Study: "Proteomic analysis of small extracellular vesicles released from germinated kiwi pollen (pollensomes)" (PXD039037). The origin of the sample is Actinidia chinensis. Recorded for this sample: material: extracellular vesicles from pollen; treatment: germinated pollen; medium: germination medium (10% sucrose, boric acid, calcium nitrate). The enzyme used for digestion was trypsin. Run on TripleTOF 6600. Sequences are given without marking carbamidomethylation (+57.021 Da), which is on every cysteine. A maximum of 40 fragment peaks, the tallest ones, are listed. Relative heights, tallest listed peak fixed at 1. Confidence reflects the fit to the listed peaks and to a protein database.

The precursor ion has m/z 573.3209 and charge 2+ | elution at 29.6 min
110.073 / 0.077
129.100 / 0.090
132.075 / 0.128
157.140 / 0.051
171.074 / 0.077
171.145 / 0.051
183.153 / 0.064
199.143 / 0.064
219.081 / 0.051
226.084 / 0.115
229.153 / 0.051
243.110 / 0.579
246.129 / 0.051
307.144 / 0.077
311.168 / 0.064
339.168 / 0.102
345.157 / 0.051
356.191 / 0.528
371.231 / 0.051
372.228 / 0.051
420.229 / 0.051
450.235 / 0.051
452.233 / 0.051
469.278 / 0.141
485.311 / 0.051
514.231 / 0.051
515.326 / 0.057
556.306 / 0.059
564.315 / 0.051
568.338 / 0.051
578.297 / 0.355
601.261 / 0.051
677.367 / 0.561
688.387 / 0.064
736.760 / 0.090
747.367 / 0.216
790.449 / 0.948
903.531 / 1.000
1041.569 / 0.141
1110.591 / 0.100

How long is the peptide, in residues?
Peptide length = 10 residues.

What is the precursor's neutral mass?
(m/z − 1.00728) × 2 = 1144.627 Da.

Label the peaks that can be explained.
y2 +CK (307.144), y3 +L (420.229), y5 +SA (578.297), y6 +V (677.367), y7 +I (790.449), y8 +L (903.531), b2 +NQ (243.110), b3 +L (356.191), b4 +I (469.278), b5 +V (568.338), b2-NH3 (226.084), b3-NH3 (339.168), p-H2O++ (564.315), int. ALC (345.157), int. IVSA (371.231)

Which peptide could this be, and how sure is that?
NQLIVSALCK (confident)

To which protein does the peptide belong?
Methionine--tRNA ligase (CEY00_Acc03635, A0A2R6RTE1), residues 13 to 22.

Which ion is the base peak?
What appears at m/z 903.531 is y8, namely the last 8 residues (LIVSALCK), charge 1+.

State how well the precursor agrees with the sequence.
Calculation gives m/z 573.3210, hence an error of -0.2 ppm.

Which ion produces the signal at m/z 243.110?
You are looking at b2 at m/z 243.110, which corresponds to the first 2 residues (NQ), charge 1+.